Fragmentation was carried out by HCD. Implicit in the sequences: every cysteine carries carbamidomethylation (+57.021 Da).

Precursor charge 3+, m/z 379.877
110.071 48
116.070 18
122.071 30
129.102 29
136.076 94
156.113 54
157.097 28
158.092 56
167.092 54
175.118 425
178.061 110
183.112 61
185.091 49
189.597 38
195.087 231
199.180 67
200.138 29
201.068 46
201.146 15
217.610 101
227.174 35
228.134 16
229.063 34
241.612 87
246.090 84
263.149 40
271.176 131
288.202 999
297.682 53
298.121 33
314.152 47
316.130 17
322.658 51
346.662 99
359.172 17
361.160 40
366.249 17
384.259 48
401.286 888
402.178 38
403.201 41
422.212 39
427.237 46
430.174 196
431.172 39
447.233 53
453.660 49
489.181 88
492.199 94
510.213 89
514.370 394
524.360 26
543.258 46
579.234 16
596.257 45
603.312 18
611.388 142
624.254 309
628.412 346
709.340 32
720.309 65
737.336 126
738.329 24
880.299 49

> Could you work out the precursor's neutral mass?
1136.609 Da, obtained as 3 × (m/z − 1.00728).

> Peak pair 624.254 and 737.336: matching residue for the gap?
Measured gap 113.082 versus residue mass 113.084: a match to leucine or isoleucine (L/I).

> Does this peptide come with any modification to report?
Nope.

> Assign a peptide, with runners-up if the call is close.
GHPSMNLLLR
Confidence: 99%

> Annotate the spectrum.
y1+ 175.118
y2+ 288.202
y3+ 401.286
y3++ 201.146
y4+ 514.370
y5+ 628.412
b2+ 195.087
b5+ 510.213
b6+ 624.254
b7+ 737.336
y1-NH3+ 158.092
y2-NH3+ 271.176
y3-NH3+ 384.259
y5-NH3+ 611.388
b4-H2O+ 361.160
b5-H2O+ 492.199
b7-NH3+ 720.309
a2+ 167.092
a6+ 596.257
a7+ 709.340
int. PS-CO 157.097
int. PS 185.091
int. LL-CO 199.180
int. NL-CO 200.138
int. LL 227.174
int. NL 228.134
int. MN 246.090
int. PSM-H2O 298.121
int. PSM 316.130
int. MNL 359.172
int. PSMN 430.174
int. PSMNL 543.258
immonium H 110.071